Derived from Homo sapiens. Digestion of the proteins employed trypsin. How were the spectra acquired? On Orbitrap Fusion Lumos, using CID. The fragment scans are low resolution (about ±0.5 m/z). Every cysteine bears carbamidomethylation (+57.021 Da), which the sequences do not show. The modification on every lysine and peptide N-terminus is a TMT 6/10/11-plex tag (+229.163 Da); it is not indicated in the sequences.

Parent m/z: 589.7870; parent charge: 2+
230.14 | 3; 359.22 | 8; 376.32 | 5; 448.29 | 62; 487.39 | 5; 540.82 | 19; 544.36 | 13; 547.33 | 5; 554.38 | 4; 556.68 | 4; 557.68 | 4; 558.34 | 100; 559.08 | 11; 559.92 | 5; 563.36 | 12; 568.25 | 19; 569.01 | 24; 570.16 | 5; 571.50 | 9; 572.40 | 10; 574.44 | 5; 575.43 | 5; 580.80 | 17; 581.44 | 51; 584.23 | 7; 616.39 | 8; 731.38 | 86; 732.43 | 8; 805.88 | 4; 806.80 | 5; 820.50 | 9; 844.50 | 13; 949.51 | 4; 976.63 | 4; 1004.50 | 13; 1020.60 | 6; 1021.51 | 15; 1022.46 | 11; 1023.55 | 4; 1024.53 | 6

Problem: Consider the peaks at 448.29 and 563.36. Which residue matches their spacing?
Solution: A residue mass of 115.03, that of aspartate (D), matches the observed gap of 115.07.

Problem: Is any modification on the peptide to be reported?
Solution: None to report.

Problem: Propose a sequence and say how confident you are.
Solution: EQEDLCR - high

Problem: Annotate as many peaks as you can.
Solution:
- 731.38: b4
- 448.29: y3
- 580.80: prec-H2O^2
- 844.50: b5
- 1004.50: b6
- 563.36: y4
- 820.50: y6
- 616.39: b3
- 732.43: b4 M+1
- 359.22: b1
- 487.39: b2

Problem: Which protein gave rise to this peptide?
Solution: NFX1-type zinc finger-containing protein 1 (ZNFX1, Q9P2E3), residues 473 to 479.